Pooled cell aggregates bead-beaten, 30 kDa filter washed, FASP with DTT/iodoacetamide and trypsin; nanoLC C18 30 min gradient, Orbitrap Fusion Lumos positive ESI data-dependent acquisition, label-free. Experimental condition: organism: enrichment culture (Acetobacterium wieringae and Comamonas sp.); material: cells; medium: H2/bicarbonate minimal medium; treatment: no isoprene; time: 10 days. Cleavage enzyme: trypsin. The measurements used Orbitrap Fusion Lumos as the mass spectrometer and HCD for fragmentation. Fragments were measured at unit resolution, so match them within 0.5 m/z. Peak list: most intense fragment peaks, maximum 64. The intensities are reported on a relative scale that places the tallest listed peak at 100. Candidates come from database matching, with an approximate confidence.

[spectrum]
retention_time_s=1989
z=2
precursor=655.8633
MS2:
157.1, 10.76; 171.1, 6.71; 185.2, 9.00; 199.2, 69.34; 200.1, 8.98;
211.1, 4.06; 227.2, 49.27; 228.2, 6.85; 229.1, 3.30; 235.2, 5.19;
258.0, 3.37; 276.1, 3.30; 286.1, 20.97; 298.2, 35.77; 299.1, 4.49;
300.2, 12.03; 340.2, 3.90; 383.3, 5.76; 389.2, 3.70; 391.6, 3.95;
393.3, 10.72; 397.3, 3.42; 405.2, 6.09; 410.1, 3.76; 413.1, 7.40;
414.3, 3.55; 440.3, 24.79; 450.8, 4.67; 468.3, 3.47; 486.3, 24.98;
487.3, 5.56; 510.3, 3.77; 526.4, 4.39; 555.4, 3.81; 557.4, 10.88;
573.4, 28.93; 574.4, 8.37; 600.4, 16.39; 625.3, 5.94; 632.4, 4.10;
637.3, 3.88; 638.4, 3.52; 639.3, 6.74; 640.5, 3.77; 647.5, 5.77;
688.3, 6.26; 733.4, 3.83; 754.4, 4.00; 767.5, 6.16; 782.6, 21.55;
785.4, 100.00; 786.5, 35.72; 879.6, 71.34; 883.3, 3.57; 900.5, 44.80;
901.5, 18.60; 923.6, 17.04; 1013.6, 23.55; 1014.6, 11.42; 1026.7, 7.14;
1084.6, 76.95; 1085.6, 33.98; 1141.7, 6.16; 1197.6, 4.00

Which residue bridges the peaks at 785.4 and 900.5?
The gap equals 115.1 and corresponds to aspartate (D), which has a residue mass of 115.0.

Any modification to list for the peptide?
No, none to report.

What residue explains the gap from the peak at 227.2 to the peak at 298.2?
Observed difference: 71.0. Matching residue: alanine (A). Residue mass: 71.0.

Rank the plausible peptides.
IIAIDPDSPIEK, very high

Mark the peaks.
199.2 is a(2), 227.2 is b(2), 276.1 is y(2), 298.2 is b(3), 383.3 is a(4), 389.2 is y(3), 393.3 is b(4)-H2O or y(7)(2+), 450.8 is y(8)(2+), 468.3 is y(4)-H2O, 486.3 is y(4), 487.3 is y(4) iso1, 526.4 is b(5), 555.4 is y(5)-H2O, 573.4 is y(5), 574.4 is y(5) iso1, 688.3 is y(6), 767.5 is y(7)-H2O, 785.4 is y(7), 786.5 is y(7) iso1, 883.3 is y(8)-NH3, 900.5 is y(8), 901.5 is y(8) iso1, 1013.6 is y(9), 1014.6 is y(9) iso1, 1084.6 is y(10), 1085.6 is y(10) iso1, 1197.6 is y(11)

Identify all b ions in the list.
b2, b3 and b5.

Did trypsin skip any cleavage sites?
There are none.